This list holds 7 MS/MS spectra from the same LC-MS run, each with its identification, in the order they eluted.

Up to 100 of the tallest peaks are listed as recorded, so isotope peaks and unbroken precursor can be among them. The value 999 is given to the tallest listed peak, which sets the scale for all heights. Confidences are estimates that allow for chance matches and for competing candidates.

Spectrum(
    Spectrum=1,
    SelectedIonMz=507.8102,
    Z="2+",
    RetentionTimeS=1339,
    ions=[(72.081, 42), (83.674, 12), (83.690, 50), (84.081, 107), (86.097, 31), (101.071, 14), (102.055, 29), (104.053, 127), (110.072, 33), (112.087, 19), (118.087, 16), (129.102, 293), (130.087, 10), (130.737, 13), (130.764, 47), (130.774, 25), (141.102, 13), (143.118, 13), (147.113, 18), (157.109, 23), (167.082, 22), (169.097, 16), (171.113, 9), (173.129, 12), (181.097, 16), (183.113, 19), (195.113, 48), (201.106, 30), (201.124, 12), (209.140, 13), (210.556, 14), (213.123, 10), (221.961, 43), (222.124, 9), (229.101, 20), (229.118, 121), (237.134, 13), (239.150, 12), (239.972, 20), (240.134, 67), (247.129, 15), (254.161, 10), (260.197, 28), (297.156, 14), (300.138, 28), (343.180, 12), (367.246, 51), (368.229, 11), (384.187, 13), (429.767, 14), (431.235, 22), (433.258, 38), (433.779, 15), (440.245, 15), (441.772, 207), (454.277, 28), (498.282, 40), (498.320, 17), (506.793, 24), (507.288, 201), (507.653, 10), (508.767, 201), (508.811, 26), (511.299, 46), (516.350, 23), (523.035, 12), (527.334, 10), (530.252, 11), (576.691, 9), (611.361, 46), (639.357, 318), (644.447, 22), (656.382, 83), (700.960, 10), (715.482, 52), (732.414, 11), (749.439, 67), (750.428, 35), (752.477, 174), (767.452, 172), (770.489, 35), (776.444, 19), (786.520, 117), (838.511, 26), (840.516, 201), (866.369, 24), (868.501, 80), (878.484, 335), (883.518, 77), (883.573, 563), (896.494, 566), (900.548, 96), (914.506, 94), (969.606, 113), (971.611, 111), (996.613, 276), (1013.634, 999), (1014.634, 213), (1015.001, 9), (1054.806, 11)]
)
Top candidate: MPAAKKQKL
Estimated confidence: 0.99
Could also be: nothing close
Explained intensity: 17%; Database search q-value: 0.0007
Explained peaks:
y(8): 883.573
Imm-M: 104.053
y(7): 786.520
Imm-K-NH3: 84.081
b(8): 883.518
y(6): 715.482
b(8)-H2O++: 433.258
Imm-L/I: 86.097
a(2): 201.106
b(3): 300.138
y(2): 260.197
y(4): 516.350
y(5): 644.447
b(2): 229.101
y(8)-NH3++: 433.779
Imm-Q: 101.071
Likely interfering peptide: RPISGQKEV (2+), giving y(1) 118.087, y(2) 247.129, b(2) 254.161, b(3) 367.246, b(4) 454.277, b(5) 511.299, b(6) 639.357, b(7) 767.452, b(8) 896.494

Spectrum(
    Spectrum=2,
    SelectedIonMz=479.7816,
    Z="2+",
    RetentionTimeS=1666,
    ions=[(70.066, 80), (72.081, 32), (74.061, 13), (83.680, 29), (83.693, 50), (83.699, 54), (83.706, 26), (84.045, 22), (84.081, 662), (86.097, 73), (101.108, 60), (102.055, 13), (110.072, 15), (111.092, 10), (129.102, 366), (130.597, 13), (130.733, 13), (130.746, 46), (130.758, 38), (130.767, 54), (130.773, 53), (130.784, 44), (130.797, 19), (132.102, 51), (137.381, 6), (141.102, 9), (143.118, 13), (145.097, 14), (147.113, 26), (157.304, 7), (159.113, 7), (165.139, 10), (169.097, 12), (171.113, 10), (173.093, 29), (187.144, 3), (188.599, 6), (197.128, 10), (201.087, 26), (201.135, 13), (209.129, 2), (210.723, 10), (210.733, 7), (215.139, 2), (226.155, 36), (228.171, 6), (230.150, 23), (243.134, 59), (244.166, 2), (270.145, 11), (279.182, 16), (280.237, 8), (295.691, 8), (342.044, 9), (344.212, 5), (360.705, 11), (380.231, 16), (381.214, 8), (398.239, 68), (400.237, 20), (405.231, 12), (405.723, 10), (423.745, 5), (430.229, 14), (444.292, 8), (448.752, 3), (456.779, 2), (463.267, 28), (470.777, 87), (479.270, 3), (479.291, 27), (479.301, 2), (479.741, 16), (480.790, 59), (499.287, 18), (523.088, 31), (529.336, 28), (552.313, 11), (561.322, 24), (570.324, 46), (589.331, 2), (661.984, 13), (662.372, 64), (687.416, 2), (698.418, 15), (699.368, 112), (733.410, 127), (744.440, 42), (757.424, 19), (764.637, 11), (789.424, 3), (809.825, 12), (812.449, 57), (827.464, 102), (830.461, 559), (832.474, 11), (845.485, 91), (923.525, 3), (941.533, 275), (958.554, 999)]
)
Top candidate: KPATKTAEL
Estimated confidence: 0.99
Could also be: nothing close
Explained intensity: 63%; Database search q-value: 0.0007
Explained peaks:
prec: 958.554
Imm-K-NH3: 84.081
y(8): 830.461
y(7): 733.410
b(8): 827.464
prec-H2O++: 470.777
Imm-P: 70.066
Imm-L/I: 86.097
b(4): 398.239
y(6): 662.372
a(1): 101.108
y(2)-H2O: 243.134
y(8)-H2O: 812.449
y(1): 132.102
int PATKTA: 570.324
b(2): 226.155
y(5): 561.322
Imm-E-H2O: 84.045
int PATKT: 499.287
b(4)-H2O: 380.231
b(3)-H2O: 279.182
b(7): 698.418
int KTAE: 430.229
Imm-E: 102.055
Imm-T: 74.061
b(8)-H2O++: 405.231
int PAT: 270.145
b(8)-NH3++: 405.723
b(4)-NH3: 381.214
b(2)-NH3: 209.129

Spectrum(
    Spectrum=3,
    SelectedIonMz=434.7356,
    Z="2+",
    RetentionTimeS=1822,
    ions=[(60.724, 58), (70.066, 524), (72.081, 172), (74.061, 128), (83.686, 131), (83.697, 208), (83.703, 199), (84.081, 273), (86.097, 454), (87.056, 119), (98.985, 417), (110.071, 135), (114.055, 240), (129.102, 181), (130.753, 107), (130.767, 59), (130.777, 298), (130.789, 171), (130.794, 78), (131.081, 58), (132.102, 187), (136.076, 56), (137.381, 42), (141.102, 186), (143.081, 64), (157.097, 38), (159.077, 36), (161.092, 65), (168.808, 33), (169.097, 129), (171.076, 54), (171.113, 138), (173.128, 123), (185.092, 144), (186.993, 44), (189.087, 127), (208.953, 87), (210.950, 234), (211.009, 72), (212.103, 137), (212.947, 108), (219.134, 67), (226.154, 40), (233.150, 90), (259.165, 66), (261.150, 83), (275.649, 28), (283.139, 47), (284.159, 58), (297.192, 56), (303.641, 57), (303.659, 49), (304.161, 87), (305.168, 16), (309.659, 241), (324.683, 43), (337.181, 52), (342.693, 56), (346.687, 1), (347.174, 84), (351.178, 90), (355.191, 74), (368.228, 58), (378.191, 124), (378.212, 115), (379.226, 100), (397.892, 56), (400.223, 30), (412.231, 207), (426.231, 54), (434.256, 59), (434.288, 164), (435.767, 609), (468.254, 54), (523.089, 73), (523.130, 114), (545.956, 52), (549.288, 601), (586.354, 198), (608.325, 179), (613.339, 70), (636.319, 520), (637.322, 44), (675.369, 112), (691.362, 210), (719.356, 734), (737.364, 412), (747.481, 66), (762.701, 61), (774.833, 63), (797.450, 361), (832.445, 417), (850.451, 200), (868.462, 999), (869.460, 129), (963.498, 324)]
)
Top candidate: (ac)-AAARHSTL
Estimated confidence: 0.99
Could also be: nothing close
Explained intensity: 38%; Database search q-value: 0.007
Explained peaks:
prec: 868.462
b(7)-H2O: 719.356
b(5): 549.288
b(6): 636.319
Imm-L/I: 86.097
b(7): 737.364
b(6)-H2O++: 309.659
b(1): 114.055
b(4): 412.231
y(1): 132.102
a(6): 608.325
b(2): 185.092
Imm-H: 110.071
prec isotope: 869.460
Imm-T: 74.061
y(7)++: 378.212
y(2): 233.150
y(5): 613.339
y(6)++: 342.693
b(6) isotope: 637.322
a(2): 157.097

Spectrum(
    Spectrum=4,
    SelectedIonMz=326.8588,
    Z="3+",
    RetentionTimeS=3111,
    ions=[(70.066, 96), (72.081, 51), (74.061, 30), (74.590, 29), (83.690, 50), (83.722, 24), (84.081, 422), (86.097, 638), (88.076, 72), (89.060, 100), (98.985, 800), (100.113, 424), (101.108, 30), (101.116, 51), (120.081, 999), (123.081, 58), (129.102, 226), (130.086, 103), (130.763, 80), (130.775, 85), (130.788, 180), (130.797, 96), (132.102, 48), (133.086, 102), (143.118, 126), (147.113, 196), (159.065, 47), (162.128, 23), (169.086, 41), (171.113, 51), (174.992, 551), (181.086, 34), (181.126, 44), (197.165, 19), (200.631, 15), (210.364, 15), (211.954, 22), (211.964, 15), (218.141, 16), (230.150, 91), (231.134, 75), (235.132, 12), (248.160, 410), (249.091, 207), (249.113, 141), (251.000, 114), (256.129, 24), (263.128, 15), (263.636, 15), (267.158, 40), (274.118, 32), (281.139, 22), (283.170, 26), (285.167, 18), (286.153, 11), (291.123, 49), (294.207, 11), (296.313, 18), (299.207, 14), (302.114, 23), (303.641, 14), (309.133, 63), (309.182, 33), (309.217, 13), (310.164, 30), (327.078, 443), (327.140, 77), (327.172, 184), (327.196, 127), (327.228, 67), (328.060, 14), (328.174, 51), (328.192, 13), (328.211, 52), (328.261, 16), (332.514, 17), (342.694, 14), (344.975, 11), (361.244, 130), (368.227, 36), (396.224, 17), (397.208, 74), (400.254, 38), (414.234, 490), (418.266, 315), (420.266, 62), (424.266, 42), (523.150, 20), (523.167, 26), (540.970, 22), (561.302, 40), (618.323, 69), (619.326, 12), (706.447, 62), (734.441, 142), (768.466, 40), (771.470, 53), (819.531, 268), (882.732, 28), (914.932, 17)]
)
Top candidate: KIGDFGLTK
Estimated confidence: 0.99
Could also be: nothing close
Explained intensity: 44%; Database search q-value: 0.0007
Explained peaks:
Imm-F: 120.081
Imm-L/I: 86.097
b(4): 414.234
Imm-K-NH3: 84.081
y(2): 248.160
y(4): 418.266
y(1)-H2O: 129.102
y(1): 147.113
y(3): 361.244
int IG-CO: 143.118
y(1)-NH3: 130.086
y(2)-H2O: 230.150
y(2)-NH3: 231.134
b(4)-NH3: 397.208
b(6): 618.323
int IG: 171.113
y(3)++: 181.126
b(5): 561.302
y(4)-H2O: 400.254
a(1): 101.108
y(1)++: 74.061
y(5)++: 283.170
b(4)-H2O: 396.224
y(4)-H2O++: 200.631
b(3): 299.207
b(6) isotope: 619.326

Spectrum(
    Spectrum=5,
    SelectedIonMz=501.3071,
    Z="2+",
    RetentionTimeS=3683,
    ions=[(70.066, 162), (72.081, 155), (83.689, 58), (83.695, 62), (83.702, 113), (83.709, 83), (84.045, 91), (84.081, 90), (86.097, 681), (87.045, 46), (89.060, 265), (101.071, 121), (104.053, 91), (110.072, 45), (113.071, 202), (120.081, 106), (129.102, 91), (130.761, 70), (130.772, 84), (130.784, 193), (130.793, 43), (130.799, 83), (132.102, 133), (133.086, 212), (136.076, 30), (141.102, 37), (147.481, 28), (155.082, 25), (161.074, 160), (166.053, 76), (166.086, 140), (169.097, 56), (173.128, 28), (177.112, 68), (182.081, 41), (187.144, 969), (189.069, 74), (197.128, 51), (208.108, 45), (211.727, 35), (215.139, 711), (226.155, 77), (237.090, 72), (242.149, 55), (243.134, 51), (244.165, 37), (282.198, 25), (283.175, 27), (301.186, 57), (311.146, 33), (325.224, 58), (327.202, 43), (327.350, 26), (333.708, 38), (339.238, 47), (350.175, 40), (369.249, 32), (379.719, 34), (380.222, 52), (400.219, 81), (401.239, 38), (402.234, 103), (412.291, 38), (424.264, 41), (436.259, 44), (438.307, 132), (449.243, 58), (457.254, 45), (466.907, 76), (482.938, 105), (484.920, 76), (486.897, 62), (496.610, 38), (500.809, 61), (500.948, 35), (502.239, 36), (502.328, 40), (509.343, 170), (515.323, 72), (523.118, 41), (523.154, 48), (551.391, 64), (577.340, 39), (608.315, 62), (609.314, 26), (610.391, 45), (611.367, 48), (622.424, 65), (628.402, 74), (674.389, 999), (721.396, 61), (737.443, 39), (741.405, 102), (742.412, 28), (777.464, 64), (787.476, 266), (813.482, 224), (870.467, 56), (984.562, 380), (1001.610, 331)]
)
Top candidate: TIIPKVLAM(ox)
Estimated confidence: 0.99
Could also be: nothing close
Explained intensity: 48%; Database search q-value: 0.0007
Explained peaks:
y(6): 674.389
a(2): 187.144
b(2): 215.139
Imm-L/I: 86.097
prec: 1001.610
y(7): 787.476
int PKVLA: 509.343
Imm-P: 70.066
Imm-V: 72.081
int IPKV: 438.307
Imm-M: 104.053
Imm-K-NH3: 84.081
int PK: 226.155
y(1): 166.053
y(2): 237.090
y(4): 449.243
int PKV: 325.224
b(2)-H2O: 197.128
int IPK: 339.238
y(6)-CH4SO: 610.391
y(3): 350.175
y(5): 577.340
int KVLA: 412.291

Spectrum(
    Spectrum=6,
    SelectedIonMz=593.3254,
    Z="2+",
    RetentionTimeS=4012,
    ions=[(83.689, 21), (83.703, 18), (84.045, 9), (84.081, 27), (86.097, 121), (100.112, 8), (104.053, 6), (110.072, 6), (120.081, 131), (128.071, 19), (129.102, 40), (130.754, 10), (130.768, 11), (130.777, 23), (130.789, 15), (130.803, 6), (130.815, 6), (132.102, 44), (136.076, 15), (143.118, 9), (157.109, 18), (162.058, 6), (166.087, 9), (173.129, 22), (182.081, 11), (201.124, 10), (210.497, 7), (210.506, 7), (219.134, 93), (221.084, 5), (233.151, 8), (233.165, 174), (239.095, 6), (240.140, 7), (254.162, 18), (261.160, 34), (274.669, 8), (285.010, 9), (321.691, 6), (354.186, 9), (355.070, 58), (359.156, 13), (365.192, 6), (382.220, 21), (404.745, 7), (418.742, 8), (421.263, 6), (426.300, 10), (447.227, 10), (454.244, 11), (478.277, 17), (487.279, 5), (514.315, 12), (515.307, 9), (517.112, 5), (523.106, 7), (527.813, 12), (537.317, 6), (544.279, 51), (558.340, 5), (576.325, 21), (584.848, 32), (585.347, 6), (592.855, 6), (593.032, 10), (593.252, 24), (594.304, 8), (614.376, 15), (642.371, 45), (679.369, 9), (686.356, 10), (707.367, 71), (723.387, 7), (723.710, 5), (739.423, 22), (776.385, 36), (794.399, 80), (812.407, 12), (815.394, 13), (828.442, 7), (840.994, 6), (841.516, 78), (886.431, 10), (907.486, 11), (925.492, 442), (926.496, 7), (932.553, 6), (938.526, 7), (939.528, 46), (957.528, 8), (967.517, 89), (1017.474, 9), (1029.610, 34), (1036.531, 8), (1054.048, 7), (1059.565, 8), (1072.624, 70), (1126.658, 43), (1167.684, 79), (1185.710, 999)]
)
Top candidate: FLPRQPPMSL
Estimated confidence: 0.99
Could also be: nothing close
Explained intensity: 41%; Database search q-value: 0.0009
Explained peaks:
y(8): 925.492
a(2): 233.165
Imm-F: 120.081
Imm-L/I: 86.097
y(2): 219.134
b(8): 967.517
int PRQPPM: 707.367
y(5): 544.279
a(8): 939.528
b(5): 642.371
y(1): 132.102
b(2): 261.160
b(6): 739.423
int PRQ: 382.220
int PRQPP: 576.325
a(5): 614.376
b(4): 514.315
y(8)-H2O: 907.486
y(8)-H2O++: 454.244
y(2)-H2O: 201.124
y(4): 447.227
Imm-Q-NH3: 84.045
b(9)-H2O: 1036.531
b(7)++: 418.742
y(7): 828.442
y(8) isotope: 926.496
b(5)++: 321.691
Imm-M: 104.053
Likely interfering peptide: AVMAESAFSFK (2+), giving y(6) 686.356, y(7) 815.394, y(8) 886.431, y(9) 1017.474

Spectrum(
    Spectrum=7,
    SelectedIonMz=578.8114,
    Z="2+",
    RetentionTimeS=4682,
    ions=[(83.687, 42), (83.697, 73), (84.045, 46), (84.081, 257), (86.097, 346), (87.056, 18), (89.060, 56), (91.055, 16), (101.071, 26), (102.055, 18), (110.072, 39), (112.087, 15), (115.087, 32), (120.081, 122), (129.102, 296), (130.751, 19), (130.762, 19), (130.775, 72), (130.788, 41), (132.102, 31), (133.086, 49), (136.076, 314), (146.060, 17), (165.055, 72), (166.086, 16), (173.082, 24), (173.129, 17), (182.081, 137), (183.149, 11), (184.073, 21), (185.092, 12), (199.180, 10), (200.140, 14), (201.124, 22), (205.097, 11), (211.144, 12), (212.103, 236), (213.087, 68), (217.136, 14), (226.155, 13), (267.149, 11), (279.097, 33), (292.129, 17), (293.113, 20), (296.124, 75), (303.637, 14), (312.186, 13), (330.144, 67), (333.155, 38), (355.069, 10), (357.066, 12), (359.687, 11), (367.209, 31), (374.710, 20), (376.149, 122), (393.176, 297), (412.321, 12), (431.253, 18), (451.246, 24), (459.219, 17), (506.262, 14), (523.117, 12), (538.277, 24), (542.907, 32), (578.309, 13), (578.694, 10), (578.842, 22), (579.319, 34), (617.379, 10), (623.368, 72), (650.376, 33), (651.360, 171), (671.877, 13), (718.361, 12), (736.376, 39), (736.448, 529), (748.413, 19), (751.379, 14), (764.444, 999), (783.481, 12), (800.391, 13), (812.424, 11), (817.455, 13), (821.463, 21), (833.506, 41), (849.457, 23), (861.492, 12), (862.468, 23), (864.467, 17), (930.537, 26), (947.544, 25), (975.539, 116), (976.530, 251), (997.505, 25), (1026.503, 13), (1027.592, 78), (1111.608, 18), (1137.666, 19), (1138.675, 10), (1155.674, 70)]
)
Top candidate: FFRSLLPNY
Estimated confidence: 0.99
Could also be: nothing close
Explained intensity: 59%; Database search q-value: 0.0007
Explained peaks:
b(6): 764.444
a(6): 736.448
Imm-L/I: 86.097
Imm-Y: 136.076
y(3): 393.176
int PN: 212.103
b(5): 651.360
y(1): 182.081
y(3)-NH3: 376.149
Imm-F: 120.081
b(8): 975.539
y(2): 296.124
a(5): 623.368
a(7): 833.506
y(2)-NH3: 279.097
a(8): 947.544
b(4): 538.277
b(3): 451.246
int SL: 201.124
b(7)++: 431.253
Imm-N: 87.056
int SL-CO: 173.129
Imm-R-NH3: 112.087
y(4): 506.262
int LP: 211.144
b(7): 861.492
a(2): 267.149
int LP-CO: 183.149

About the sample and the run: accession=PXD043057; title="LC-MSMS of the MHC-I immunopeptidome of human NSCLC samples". In terms of species, the sample is from Homo sapiens. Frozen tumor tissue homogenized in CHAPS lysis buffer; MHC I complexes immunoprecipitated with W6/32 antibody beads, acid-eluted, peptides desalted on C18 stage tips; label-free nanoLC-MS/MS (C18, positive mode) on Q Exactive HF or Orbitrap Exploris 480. No protease was used to prepare these peptides.